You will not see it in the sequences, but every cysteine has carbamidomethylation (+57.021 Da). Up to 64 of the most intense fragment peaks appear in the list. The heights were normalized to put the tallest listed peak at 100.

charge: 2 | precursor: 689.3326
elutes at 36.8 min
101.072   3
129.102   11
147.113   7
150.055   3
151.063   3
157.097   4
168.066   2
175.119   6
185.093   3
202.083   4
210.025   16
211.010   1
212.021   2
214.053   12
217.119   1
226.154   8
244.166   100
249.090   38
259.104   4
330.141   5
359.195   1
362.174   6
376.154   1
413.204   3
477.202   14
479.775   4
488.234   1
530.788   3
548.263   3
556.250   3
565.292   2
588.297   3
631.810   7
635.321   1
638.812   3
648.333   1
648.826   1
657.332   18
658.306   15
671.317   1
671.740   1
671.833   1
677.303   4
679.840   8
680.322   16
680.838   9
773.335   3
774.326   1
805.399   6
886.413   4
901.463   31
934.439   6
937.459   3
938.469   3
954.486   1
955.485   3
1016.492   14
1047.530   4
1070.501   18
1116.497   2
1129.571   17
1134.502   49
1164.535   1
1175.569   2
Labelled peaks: y1 (147.113); y2 (244.166); y3 (359.195); y4 (488.234); y8 (901.463); y9 (1016.492); y10 (1129.571); y10++ (565.292); y11++ (638.812); b2 (249.090); b3 (362.174); b4 (477.202); b10 (1134.502); y1-H2O (129.102); y2-H2O (226.154); b2-CH4SO (185.093); b4-CH4SO (413.204); b5-H2O (556.250); b10-CH4SO (1070.501); b10-H2O (1116.497); prec-CH4SO++ (657.332); prec-H2O++ (680.322); internal-M(+15.99)ID (376.154); internal-PTSKED (658.306)
Proposed peptide: TM(+15.99)IDPTSKEDPK - almost certain, 99%
Modified residues: oxidation on M2
Formula: C57H96N14O23S
Error: +0.9 ppm
Matched intensity: 71%
From protein: Beta-parvin (PARVB, Q9HBI1)
Location: 74-85
Species: Homo sapiens
Stretches of unproven order: P5-K8

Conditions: Biological source: Homo sapiens. Recorded for this sample: material: glioblastoma cell line cells. Peptide fragmentation: HCD.